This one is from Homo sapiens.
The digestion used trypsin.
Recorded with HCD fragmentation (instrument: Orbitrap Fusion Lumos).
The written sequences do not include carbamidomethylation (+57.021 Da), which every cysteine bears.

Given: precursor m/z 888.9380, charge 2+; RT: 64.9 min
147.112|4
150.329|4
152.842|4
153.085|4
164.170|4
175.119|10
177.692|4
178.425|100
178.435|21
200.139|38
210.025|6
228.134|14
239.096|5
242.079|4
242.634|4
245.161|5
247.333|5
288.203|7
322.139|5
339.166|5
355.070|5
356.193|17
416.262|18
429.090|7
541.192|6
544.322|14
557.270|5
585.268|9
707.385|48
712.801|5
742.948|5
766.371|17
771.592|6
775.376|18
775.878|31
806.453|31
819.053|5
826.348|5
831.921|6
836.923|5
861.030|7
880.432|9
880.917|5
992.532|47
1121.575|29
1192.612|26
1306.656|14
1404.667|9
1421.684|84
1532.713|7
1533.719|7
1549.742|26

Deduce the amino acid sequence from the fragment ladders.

With m/z 888.9380 and charge 2+, the precursor has a neutral mass of 1775.861 Da.

Here is the y series, read from the C-terminus and starting from water plus a proton (19.018):
y1 175.119: +156.101 = R
y2 288.203: +113.084 = L/I
y? 416.262: +128.059 = a gap, perhaps Q, or A + G
y? 544.322: +128.060 = Q
y? 707.385: +163.063 = Y
y? 806.453: +99.068 = V
y? 992.532: +186.079 = W
y? 1121.575: +129.043 = E
y? 1192.612: +71.037 = A
y? 1306.656: +114.044 = N
y? 1421.684: +115.028 = a mass that would fit D
y? 1549.742: +128.058 = Q
Subtract the last y ion from the whole peptide (MH+): 227.13 = a gap, perhaps A + R, or L/I + N, or Q + V

The b ladder begins at 1.007 (a proton) and is read from the N-terminus:
b2 228.134: +227.127 = a gap, perhaps A + R, or L/I + N, or Q + V
b3 356.193: +128.059 = Q
b5 585.268: +229.075 = a gap, perhaps D + N

Sequence with mass gaps: <227.127>Q<115.028>NAEWVYQ<128.059>LR. L is written for L/I.

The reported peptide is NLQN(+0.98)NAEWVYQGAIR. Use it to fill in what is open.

227.127: NL, 227.127 by calculation
115.028: N(+0.98), 115.027 by calculation
128.059: GA, 128.059 by calculation
Its calculated mass is 1775.859 Da, and the precursor gives 1775.861.

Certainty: 95%
Assigned peaks: 175.119 = y1, 288.203 = y2, 416.262 = y4, 544.322 = y5, 707.385 = y6, 806.453 = y7, 992.532 = y8, 1121.575 = y9, 1192.612 = y10, 1306.656 = y11, 1421.684 = y12, 1549.742 = y13, 775.376 = y13(2+), 831.921 = y14(2+), 228.134 = b2, 356.193 = b3, 585.268 = b5, 1404.667 = y12-NH3, 1532.713 = y13-NH3, 766.371 = y13-H2O(2+), 339.166 = b3-NH3, 200.139 = a2, 557.270 = a5, 880.432 = prec-NH3(2+), 775.878 = y13(2+)+i, 1533.719 = y13-NH3+i